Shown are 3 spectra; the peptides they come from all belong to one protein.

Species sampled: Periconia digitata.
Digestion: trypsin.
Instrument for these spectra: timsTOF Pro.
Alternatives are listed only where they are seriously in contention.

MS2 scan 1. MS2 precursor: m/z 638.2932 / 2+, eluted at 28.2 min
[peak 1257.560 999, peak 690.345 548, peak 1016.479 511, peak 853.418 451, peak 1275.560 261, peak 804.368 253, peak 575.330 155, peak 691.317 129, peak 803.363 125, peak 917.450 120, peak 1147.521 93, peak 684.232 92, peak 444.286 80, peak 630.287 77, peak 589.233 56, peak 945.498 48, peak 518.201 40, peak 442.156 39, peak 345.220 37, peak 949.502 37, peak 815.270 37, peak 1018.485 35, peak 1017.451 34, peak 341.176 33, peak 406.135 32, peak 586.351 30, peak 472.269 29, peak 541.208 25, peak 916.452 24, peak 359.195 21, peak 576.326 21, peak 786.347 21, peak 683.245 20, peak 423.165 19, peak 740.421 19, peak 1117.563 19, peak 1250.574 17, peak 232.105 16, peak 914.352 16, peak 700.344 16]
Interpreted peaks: y(3) (345.220), b(3)-NH3 (406.135), b(3) (423.165), int. YYD (442.156), y(4) (444.286), y(5) (575.330), b(5)-H2O (683.245), b(5)-NH3 (684.232), y(6) (690.345), b(6)-NH3 (815.270), y(7) (853.418), y(8) (1016.479), y(9) (1147.521)
Match: QMYYDMVAVR 0.99

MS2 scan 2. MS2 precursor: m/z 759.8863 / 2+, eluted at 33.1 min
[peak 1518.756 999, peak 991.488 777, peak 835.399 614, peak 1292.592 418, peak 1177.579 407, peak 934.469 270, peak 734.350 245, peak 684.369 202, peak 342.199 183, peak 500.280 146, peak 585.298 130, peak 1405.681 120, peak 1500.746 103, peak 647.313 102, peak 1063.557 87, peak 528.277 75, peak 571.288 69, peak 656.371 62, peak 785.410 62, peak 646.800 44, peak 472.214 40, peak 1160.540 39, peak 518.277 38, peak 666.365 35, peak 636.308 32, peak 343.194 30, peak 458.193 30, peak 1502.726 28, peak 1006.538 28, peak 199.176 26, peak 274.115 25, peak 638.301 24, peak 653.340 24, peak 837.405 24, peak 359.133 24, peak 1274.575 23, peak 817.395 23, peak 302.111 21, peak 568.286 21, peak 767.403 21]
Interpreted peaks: a(2) (199.176), int. DW-CO (274.115), int. DW (302.111), b(3) (342.199), int. DWG (359.133), int. LDWG (472.214), a(4) (500.280), y(4) (518.277), b(4) (528.277), b(5) (585.298), y(11) 2+ (646.800), y(5) (647.313), a(6) (656.371), b(6)-H2O (666.365), b(6) (684.369), y(6) (734.350), b(7)-H2O (767.403), b(7) (785.410), y(7)-H2O (817.395), y(7) (835.399), y(8) (934.469), y(9) (991.488), y(10)-NH3 (1160.540), y(10) (1177.579), y(11)-H2O (1274.575), y(11) (1292.592), y(12) (1405.681), p (1518.756)
Match: LLDWGVTSEEELK 0.99

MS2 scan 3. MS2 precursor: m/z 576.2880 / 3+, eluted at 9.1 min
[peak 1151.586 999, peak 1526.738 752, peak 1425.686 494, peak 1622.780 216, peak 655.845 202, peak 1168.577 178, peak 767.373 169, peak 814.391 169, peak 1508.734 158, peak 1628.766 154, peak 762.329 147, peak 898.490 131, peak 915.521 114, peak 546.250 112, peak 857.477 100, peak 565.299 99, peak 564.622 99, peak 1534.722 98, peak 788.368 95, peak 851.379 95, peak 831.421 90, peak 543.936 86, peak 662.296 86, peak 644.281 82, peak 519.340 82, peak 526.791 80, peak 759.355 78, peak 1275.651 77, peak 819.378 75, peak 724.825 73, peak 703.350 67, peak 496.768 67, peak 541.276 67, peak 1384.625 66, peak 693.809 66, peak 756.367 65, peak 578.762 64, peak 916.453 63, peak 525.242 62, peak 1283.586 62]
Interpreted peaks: y(10) 2+ (541.276), y(13) 2+ (655.845), y(16) 2+ (814.391), y(8) (857.477), y(11)-NH3 (1151.586), y(11) (1168.577), b(14) (1384.625), y(14) (1425.686), y(15)-H2O (1508.734), y(15) (1526.738)
Match: VTTDAASSHADKEAVPK 0.99

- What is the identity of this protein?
  Pyruvate dehydrogenase E1 component subunit alpha (PDIGIT_LOCUS7555, A0A9W4UF00).

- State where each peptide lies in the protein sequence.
  VTTDAASSHADKEAVPK (24-40), QMYYDMVAVR (76-85), LLDWGVTSEEELK (337-349).

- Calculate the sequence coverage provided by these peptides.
  The coverage comes to 40 of 419 residues, or 10%.